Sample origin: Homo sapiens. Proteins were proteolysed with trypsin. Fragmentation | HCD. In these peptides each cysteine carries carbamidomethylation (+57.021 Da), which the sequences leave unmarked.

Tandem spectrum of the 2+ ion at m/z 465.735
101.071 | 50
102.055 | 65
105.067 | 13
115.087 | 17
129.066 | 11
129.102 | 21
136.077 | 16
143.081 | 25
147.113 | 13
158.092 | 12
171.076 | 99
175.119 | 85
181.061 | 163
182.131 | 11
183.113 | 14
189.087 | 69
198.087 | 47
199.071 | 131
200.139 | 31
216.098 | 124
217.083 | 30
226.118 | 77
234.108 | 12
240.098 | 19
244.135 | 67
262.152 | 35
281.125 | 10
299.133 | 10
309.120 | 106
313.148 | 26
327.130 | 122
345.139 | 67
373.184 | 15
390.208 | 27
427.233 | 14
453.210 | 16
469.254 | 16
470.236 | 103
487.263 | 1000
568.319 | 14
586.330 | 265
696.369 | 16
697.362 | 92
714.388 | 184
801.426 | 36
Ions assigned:
101.071 → imm Q
102.055 → a1
158.092 → y1-NH3
175.119 → y1
189.087 → a2
198.087 → SQ-H2O internal
199.071 → b2-H2O
216.098 → SQ internal
217.083 → b2
226.118 → PQ internal
244.135 → y4 2+
262.152 → y2
313.148 → PQS internal
327.130 → b3-H2O
345.139 → b3
373.184 → y3-NH3
390.208 → y3
469.254 → y4-H2O
470.236 → y4-NH3
487.263 → y4
568.319 → y5-H2O
586.330 → y5
696.369 → y6-H2O
697.362 → y6-NH3
714.388 → y6
801.426 → y7
Peptide call: [Acetyl]-SSQVPQSR
Posterior probability: 0.99
Chemical formula: C37H63N13O15
Matched intensity: 82%
Bond coverage: 7 of 7
Protein match: Alpha-lactalbumin (LALBA, P00709)
Protein positions: 82-89
Species: Homo sapiens
Observed mass: 929.455 Da